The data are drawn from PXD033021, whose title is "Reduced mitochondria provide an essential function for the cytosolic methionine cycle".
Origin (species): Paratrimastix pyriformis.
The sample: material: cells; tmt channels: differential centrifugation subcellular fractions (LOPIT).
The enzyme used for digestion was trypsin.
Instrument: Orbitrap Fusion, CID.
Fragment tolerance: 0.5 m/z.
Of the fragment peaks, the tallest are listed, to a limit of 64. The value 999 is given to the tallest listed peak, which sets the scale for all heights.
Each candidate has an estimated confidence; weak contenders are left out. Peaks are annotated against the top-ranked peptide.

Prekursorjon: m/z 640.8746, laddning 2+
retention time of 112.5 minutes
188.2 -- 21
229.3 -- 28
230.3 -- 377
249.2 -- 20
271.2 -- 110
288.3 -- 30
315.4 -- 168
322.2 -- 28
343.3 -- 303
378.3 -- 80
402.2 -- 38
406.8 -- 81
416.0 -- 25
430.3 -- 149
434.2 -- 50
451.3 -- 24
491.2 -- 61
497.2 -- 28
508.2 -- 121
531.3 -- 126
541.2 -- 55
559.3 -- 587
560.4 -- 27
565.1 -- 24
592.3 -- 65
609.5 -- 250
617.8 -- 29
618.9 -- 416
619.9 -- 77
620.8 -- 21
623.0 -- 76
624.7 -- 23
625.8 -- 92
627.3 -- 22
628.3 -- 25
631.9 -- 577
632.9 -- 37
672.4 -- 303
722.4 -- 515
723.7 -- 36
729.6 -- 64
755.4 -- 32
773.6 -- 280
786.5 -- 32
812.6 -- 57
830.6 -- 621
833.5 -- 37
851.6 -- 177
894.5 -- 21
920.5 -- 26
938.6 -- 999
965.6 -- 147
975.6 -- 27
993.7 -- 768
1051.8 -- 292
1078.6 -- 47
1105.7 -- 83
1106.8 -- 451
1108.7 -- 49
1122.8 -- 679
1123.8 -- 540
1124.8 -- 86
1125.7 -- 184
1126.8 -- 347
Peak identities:
288.3 y2 +LR
451.3 y3 +Y
508.2 y4 +G
609.5 y5 +T
722.4 y6 +I
851.6 y7 +E
938.6 y8 +S
343.3 b1 +(tmt)-L
430.3 b2 +S
559.3 b3 +E
672.4 b4 +I
773.6 b5 +T
830.6 b6 +G
993.7 b7 +Y
1106.8 b8 +L
271.2 y2-NH3
592.3 y5-NH3
833.5 y7-H2O
920.5 y8-H2O
755.4 b5-H2O
812.6 b6-H2O
975.6 b7-H2O
315.4 a1
531.3 a3
965.6 a7
631.9 parent-H2O²⁺
560.4 b3 isotope
Putative IDs:
- (tmt)-LSEITGYLR, very strong
Mods: a TMT 6/10/11-plex tag on the N-terminus
Calculated mass: 1279.7339 Da
Precursor error: +0.6 ppm
Share of listed intensity explained: 62%
Bond coverage: 8 of 8
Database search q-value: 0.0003
Protein match: Dolichol-phosphate mannosyltransferase subunit 1 (PAPYR_4204, A0ABQ8UKS7)
Species: Paratrimastix pyriformis
Precursor neutral mass: 1279.735 Da
Order not shown by the fragments: none